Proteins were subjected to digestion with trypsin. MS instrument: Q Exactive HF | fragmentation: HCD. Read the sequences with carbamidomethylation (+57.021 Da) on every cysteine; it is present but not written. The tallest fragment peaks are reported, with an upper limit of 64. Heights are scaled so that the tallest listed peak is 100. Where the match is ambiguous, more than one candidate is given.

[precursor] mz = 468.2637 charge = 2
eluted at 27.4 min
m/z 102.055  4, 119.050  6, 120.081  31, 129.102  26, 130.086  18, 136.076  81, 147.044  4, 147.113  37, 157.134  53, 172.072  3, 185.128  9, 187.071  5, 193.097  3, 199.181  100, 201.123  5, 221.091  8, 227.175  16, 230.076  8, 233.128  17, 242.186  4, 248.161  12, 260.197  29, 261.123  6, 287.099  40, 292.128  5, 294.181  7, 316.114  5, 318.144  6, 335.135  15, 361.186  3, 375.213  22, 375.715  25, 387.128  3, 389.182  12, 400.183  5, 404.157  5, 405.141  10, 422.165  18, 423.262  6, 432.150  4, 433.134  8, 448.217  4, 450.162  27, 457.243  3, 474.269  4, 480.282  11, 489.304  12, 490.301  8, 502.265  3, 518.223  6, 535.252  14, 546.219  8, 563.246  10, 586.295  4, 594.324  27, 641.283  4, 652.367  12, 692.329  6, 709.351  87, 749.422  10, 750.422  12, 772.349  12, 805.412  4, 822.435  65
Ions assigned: 147.11 -> y1 | 260.20 -> y2 | 423.26 -> y3 | 480.28 -> y4 | 594.32 -> y5 | 709.35 -> y6 | 822.44 -> y7 | 227.18 -> b2 | 129.10 -> y1-H2O | 130.09 -> y1-NH3 | 242.19 -> y2-H2O | 692.33 -> y6-NH3 | 805.41 -> y7-NH3 | 199.18 -> a2 | 172.07 -> internal NG | 193.10 -> internal GY-CO | 221.09 -> internal GY | 230.08 -> internal DN | 287.10 -> internal DNG | 335.14 -> internal NGY | 400.18 -> internal LDNG | 448.22 -> internal NGYI | 450.16 -> internal DNGY | 136.08 -> imm Y
Proposed sequence: ILDNGYIK
Posterior probability: 0.99
Calculated monoisotopic mass: 934.5124 Da
Share of listed intensity explained: 61%
Measured neutral mass: 934.513 Da
Residues whose order the peaks leave open: none
Further peaks fit a co-eluting peptide: AIPYGAITK [z=2] - 185.13 -> b2 | 248.16 -> y2 | 489.30 -> y5 | 502.27 -> b5 | 652.37 -> y6 | 749.42 -> y7